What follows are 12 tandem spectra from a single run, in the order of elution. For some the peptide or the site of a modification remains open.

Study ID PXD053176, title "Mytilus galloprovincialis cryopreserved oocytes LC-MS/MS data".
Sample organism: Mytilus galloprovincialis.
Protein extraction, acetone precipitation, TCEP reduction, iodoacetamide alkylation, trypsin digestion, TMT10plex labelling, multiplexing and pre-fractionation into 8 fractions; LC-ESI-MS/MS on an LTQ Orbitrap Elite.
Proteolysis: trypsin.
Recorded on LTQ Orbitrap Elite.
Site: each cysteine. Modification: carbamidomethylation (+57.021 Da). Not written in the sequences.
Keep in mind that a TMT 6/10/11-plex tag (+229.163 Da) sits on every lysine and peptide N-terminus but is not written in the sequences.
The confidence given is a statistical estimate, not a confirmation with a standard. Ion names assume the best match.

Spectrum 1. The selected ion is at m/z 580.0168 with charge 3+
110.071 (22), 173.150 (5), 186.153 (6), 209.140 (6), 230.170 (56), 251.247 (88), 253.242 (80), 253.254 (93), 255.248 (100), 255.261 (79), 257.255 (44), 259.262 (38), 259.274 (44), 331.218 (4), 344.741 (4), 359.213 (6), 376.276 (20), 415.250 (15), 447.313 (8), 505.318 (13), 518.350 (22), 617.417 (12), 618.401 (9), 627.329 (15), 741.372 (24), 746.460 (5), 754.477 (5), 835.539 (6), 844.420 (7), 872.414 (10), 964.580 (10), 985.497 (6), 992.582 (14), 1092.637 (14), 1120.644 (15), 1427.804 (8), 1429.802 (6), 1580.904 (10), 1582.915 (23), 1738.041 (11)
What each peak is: 230.17 whole tag, 331.22 a1, 359.21 b1, 376.28 y1, 505.32 y2, 618.40 y3, 746.46 y4, 835.54 a3, 964.58 a4, 992.58 b4, 1120.64 b5, 1738.04 p
ID: EKFEQIEK (90%)
Chemical formula: C71[13C]12H135N14[15N]3O22 | Calculated mass: 1737.0281 Da | Backbone bonds with an ion: 5 of 7

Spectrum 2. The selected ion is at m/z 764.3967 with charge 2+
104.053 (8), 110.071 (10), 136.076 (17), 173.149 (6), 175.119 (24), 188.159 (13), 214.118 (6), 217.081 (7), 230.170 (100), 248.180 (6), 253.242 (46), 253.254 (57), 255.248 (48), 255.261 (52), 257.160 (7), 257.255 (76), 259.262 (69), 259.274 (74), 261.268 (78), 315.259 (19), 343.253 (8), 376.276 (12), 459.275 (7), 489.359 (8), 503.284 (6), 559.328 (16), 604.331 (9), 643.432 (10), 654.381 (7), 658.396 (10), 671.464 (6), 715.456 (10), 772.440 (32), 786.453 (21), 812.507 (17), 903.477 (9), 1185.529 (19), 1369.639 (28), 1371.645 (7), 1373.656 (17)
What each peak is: 104.05 Imm-M, 136.08 Imm-Y, 175.12 y1, 230.17 whole tag, 257.16 y2-NH3, 315.26 a1, 343.25 b1, 559.33 b3, 658.40 b4, 772.44 b5, 903.48 b6, 1185.53 y10
ID: ISEVNMYGMVR (99%)
Chemical formula: C63[13C]4H111N16[15N]O19S2 | Calculated mass: 1526.7788 Da | Backbone bonds with an ion: 6 of 10

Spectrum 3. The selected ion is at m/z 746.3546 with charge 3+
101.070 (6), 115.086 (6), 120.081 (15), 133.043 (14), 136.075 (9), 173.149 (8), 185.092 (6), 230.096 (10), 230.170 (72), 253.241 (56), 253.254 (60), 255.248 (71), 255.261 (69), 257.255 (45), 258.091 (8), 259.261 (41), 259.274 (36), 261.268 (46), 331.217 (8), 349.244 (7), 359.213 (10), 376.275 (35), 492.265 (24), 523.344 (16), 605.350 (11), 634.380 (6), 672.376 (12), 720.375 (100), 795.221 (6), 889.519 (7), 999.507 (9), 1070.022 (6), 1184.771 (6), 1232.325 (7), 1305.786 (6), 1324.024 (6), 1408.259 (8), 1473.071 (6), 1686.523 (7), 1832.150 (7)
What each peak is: 101.07 Imm-Q, 120.08 Imm-F, 133.04 Imm-C(cam), 230.17 whole tag, 349.24 a1, 376.28 y1, 492.27 b2, 523.34 y2, 605.35 b3, 634.38 y3-NH3, 720.38 b4, 999.51 y6
ID: FDLDPCCTTSCQFK (90%)
Chemical formula: C90[13C]8H151N21[15N]2O30S3 | Calculated mass: 2236.0368 Da | Backbone bonds with an ion: 6 of 13

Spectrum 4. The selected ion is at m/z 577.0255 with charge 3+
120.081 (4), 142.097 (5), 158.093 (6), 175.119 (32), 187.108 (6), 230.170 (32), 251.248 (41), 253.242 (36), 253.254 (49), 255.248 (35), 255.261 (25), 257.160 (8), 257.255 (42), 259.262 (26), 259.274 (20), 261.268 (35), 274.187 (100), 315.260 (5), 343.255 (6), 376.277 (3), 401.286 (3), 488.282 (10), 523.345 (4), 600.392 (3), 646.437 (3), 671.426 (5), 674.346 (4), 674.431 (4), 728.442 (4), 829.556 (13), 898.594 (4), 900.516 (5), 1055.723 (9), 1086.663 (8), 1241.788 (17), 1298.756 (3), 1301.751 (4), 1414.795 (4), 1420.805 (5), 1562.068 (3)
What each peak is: 158.09 y1-NH3, 175.12 y1, 230.17 whole tag, 257.16 y2-NH3, 274.19 y2, 315.26 a1, 343.26 b1, 488.28 y4, 600.39 int KEI, 674.35 y6, 728.44 b9++, 829.56 b3, 900.52 y8, 1055.72 b5, 1241.79 b7
ID: IKEILADVDVR (99%)
Chemical formula: C72[13C]8H139N17[15N]2O22 | Calculated mass: 1728.0551 Da | Backbone bonds with an ion: 6 of 10

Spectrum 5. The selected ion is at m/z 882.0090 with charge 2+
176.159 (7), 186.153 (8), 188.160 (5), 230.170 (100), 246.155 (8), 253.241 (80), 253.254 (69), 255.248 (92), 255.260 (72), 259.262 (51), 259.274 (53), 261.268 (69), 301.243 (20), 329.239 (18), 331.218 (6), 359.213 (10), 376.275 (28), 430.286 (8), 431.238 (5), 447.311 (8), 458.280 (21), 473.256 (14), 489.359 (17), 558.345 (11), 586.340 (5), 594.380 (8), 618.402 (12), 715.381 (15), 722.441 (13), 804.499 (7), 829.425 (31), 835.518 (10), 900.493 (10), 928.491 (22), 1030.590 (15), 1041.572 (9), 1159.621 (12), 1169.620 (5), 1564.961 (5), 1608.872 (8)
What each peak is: 230.17 whole tag, 331.22 a1, 359.21 b1, 376.28 y1, 430.29 y2-NH3, 447.31 y2, 473.26 b2, 558.35 a3, 586.34 b3, 594.38 y3, 715.38 b4, 722.44 y4, 829.43 b5, 835.52 y5, 900.49 a6, 928.49 b6, 1041.57 b7
ID: ENIENVIQFAK (99%)
Chemical formula: C74[13C]8H133N17[15N]2O23 | Calculated mass: 1762.0031 Da | Backbone bonds with an ion: 10 of 10

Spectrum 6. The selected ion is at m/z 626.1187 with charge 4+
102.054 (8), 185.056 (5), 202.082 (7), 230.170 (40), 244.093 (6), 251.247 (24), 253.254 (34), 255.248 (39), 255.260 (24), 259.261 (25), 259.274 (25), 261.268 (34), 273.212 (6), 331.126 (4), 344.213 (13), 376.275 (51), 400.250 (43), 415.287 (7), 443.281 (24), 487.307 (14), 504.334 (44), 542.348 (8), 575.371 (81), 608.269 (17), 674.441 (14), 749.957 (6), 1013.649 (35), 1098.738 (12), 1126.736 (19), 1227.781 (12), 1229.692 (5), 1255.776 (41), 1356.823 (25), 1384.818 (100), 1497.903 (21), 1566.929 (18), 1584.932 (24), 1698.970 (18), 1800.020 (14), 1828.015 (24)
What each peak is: 102.05 Imm-E, 202.08 int SN, 230.17 whole tag, 244.09 int NE, 331.13 int SNE, 344.21 b1, 376.28 y1, 415.29 a2, 443.28 b2, 487.31 y2-NH3, 504.33 y2, 542.35 b3, 575.37 y3, 674.44 y4, 1013.65 b5, 1098.74 a6, 1126.74 b6, 1227.78 a7, 1255.78 b7, 1356.82 a8, 1384.82 b8, 1497.90 b9, 1566.93 b10-H2O, 1584.93 b10, 1698.97 b11, 1800.02 a12, 1828.02 b12
ID: NVVNKLEEISNEVAQK (99%)
Chemical formula: C101[13C]12H192N25[15N]3O34 | Calculated mass: 2500.4469 Da | Backbone bonds with an ion: 14 of 15

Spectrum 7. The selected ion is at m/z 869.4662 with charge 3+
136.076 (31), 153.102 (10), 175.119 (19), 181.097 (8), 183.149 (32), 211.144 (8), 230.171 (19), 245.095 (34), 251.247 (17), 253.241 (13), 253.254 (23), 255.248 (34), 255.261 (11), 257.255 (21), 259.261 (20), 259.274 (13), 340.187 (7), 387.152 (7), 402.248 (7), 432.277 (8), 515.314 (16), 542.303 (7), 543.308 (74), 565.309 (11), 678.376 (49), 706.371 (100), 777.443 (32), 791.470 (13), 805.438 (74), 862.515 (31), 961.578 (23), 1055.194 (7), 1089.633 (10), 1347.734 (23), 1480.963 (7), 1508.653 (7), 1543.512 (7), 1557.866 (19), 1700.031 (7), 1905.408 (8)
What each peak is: 136.08 Imm-Y, 175.12 y1, 183.15 int PI-CO, 211.14 int PI, 230.17 whole tag, 245.10 int PM(ox), 340.19 int PIE, 387.15 int EEQ, 402.25 y4, 515.31 a3, 543.31 b3, 565.31 y5, 678.38 a4, 706.37 b4, 777.44 a5, 791.47 y7, 805.44 b5, 862.52 y8, 961.58 y9, 1089.63 y10, 1347.73 y12, 1557.87 y14
ID: QGQYVPM(ox)PIEEQVAIIYAGVR (99%)
Chemical formula: C115[13C]4H189N28[15N]O34S | Calculated mass: 2605.3777 Da | Backbone bonds with an ion: 12 of 20

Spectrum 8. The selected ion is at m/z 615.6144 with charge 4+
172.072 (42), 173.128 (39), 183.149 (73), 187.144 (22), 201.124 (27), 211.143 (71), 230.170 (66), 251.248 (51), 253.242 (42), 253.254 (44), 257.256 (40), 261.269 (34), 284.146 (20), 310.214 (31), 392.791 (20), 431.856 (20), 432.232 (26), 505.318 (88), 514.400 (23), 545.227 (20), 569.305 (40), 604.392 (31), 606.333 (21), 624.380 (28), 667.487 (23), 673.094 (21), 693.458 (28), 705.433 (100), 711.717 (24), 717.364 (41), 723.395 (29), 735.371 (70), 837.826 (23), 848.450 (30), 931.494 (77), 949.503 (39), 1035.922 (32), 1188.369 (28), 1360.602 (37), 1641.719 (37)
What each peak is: 230.17 whole tag, 310.21 int PIV, 432.23 b2, 505.32 y2, 604.39 y3, 705.43 y4, 717.36 b5-H2O, 735.37 b5, 848.45 b6, 931.49 b7-H2O, 949.50 b7
ID: SDTTTLTVIGNIPIVTVEK (90%)
Chemical formula: C104[13C]8H193N23[15N]2O35 | Calculated mass: 2458.4300 Da | Backbone bonds with an ion: 7 of 18

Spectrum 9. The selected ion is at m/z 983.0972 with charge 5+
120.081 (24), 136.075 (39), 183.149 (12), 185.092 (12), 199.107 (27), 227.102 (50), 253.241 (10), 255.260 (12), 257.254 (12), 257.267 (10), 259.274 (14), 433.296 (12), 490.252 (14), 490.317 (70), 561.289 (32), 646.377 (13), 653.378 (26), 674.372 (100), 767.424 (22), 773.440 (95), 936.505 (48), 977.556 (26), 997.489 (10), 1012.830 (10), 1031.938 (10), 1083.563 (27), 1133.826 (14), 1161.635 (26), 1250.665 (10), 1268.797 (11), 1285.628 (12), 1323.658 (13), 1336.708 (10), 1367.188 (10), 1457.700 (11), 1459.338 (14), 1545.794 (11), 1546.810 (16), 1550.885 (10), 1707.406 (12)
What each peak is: 120.08 Imm-F, 136.08 Imm-Y, 185.09 int PS, 199.11 int TP, 227.10 int PE, 433.30 y2, 490.25 b2, 490.32 y3, 561.29 b3, 646.38 a4, 653.38 y4, 674.37 b4, 767.42 y5, 773.44 b5, 936.51 b6, 977.56 y7, 1083.56 b7, 1161.64 y9, 1545.79 y13, 1546.81 y13 13C
ID: EMALVYFPSPEIDIDRPAMYPFTPEVQPEASPSPLNYGGK (90%)
Chemical formula: C220[13C]8H342N48[15N]2O66S2 | Calculated mass: 4910.4593 Da | Backbone bonds with an ion: 13 of 39

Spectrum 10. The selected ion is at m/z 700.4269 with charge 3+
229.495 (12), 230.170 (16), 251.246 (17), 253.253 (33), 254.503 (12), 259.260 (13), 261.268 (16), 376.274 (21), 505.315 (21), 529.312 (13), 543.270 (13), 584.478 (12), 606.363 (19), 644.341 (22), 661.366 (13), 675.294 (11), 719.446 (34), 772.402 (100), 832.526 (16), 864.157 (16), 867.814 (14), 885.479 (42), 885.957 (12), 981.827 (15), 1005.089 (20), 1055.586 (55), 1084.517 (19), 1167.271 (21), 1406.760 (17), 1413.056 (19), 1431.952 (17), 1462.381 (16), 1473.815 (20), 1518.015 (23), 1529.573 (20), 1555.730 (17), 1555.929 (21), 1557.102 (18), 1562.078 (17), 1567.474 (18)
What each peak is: 230.17 whole tag, 376.27 y1, 505.32 y2, 529.31 b3, 606.36 y3, 644.34 b4, 719.45 y4, 772.40 b5, 832.53 y5, 885.48 b6, 1055.59 b8
ID: GLEDQLLGIVILTEK (99%)
Chemical formula: C90[13C]8H169N19[15N]2O28 | Calculated mass: 2098.2655 Da | Backbone bonds with an ion: 10 of 14

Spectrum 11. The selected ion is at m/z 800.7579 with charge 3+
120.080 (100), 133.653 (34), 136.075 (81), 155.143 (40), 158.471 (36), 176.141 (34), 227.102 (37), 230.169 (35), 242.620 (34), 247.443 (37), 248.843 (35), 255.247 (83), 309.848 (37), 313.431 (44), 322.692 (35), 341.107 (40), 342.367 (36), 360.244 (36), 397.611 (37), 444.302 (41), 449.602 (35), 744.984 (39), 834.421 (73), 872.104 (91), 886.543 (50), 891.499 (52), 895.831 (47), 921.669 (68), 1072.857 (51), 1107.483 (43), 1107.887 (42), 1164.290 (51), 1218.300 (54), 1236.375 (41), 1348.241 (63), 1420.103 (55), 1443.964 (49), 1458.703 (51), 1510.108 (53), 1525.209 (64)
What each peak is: 120.08 Imm-F, 230.17 whole tag, 444.30 b2, 886.54 b6, 891.50 y6
ID: TLLESIMDTEFLDASEK (60%)

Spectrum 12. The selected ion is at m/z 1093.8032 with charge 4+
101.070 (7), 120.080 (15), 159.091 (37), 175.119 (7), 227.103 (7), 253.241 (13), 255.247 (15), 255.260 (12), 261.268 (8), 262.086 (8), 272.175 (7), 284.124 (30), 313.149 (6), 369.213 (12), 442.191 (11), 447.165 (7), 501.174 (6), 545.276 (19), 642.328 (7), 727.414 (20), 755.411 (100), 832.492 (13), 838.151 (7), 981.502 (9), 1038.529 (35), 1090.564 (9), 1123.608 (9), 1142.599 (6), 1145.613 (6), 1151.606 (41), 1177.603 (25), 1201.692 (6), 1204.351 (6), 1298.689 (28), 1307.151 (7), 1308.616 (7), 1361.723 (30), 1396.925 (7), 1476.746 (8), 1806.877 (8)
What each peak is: 101.07 Imm-Q, 120.08 Imm-F, 159.09 Imm-W, 175.12 y1, 227.10 int EP, 262.09 int CT, 284.12 int PEG, 313.15 int PSQ, 442.19 int PSQE, 447.17 int CTGQ, 545.28 b3, 642.33 b4, 727.41 a5, 755.41 b5, 832.49 y4, 981.50 b7, 1038.53 b8, 1090.56 y6, 1123.61 a9, 1151.61 b9, 1177.60 y7, 1298.69 b10, 1361.72 y9, 1476.75 y10
ID: GEEPLPEGLFWLLCTGQVPSQEQADAISEEWNKR (90%)
Chemical formula: C189[13C]8H301N47[15N]2O61S | Calculated mass: 4371.1887 Da | Backbone bonds with an ion: 13 of 33